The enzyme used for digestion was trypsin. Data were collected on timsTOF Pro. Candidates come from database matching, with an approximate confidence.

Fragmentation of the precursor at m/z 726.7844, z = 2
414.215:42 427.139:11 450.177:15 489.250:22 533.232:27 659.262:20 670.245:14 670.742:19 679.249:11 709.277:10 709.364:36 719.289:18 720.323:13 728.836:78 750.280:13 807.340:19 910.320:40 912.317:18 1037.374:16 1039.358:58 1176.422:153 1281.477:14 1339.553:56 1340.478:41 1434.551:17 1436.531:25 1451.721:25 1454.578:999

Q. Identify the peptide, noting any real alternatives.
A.
* IYHEC[Carbamidomethyl]ANDC[Carbamidomethyl]DR (prob. 99%)

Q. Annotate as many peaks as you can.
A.
414.215: b3
450.177: y3
670.245: y10++
670.742: y10++ 13C
679.249: y5
750.280: y6
910.320: y7
1039.358: y8
1176.422: y9

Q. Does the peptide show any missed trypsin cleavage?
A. None.

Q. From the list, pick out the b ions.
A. b3.

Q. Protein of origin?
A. CTCK domain-containing protein (EDS130_LOCUS3950, A0A813REQ5, Adineta ricciae), residues 1096 to 1106; the same sequence is also encoded elsewhere (other genes: 1).

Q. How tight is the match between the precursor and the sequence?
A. By calculation the m/z is 726.7852, which means an error of -1.1 ppm.